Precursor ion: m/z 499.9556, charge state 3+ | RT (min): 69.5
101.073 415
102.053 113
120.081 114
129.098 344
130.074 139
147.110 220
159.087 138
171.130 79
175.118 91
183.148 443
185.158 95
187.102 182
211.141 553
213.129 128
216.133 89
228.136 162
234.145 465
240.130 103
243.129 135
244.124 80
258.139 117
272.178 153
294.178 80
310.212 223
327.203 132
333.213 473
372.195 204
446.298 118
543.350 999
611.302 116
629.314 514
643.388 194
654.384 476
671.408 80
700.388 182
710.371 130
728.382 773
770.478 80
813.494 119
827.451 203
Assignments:
147.110 → y1
216.133 → y2-H2O
228.136 → internal-VQ
234.145 → y2
272.178 → y5++
310.212 → internal-PIV
327.203 → y6-H2O++
333.213 → y3
446.298 → y4
543.350 → y5
611.302 → b5-H2O
629.314 → b5
654.384 → y6-NH3
671.408 → y6
700.388 → a6
710.371 → b6-H2O
728.382 → b6
770.478 → y7
827.451 → b7
Putative peptide: KELEEVVQPIVSK, probability 99%
Mods: none | Theoretical neutral mass: 1496.8450 Da | Backbone bonds with an ion: 8 of 12 | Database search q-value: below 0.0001 | Order taken from the database: K1-E5

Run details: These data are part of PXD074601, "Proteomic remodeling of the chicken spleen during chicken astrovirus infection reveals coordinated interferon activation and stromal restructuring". Derived from Gallus gallus. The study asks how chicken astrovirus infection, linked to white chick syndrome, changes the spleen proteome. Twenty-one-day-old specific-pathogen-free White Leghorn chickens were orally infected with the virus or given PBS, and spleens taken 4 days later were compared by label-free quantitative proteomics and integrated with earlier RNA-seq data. Sample details: strain: specific-pathogen-free White Leghorn; material: spleen; time: 4 days post-infection. The peptides result from digestion with trypsin. The measurements were made on Q Exactive.